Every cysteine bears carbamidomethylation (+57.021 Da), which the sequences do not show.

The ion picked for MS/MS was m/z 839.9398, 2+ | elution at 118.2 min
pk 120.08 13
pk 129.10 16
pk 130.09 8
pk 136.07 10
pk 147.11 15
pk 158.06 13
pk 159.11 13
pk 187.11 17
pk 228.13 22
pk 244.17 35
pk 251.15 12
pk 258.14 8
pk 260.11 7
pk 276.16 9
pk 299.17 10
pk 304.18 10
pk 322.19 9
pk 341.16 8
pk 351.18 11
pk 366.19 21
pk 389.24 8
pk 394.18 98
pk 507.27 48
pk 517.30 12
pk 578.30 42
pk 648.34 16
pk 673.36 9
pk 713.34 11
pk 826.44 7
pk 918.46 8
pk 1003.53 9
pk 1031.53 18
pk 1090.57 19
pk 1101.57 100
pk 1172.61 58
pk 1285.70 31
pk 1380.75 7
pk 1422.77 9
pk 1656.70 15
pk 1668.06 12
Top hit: (carb)-NVHLAPGWLMQLEK (prob. 0.90)
Mods: carbamylation on the N-terminus; Molecular formula: C76H119N21O20S; Theoretical neutral mass: 1677.8661 Da; Bonds covered: 11 of 13; Protein match: Cytoplasmic dynein 1 heavy chain 1 (Dync1h1, P38650); Residues: 4096-4109; Taxon: Rattus norvegicus; Precursor neutral mass: 1677.865 Da; Stretches of unproven order: P6-W8
Matched peaks:
y1+ 147.11
y2+ 276.16
y3+ 389.24
y4+ 517.30
y5+ 648.34
y9+ 1101.57
y10+ 1172.61
y11+ 1285.70
y12+ 1422.77
b1+ 158.06
b3+ 394.18
b4+ 507.27
b5+ 578.30
b8+ 918.46
b9+ 1031.53
y1-H2O+ 129.10
y1-NH3+ 130.09
y2-H2O+ 258.14
a3+ 366.19
HL internal 251.15
MQ internal 260.11
HLA internal 322.19
PGW internal 341.16
PGWLMQ internal 713.34

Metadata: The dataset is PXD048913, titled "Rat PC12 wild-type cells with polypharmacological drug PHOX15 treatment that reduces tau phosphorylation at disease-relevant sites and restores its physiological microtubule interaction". Sampled organism(s): Rattus norvegicus. The digest was prepared with trypsin. The mass spectrometer was Q Exactive.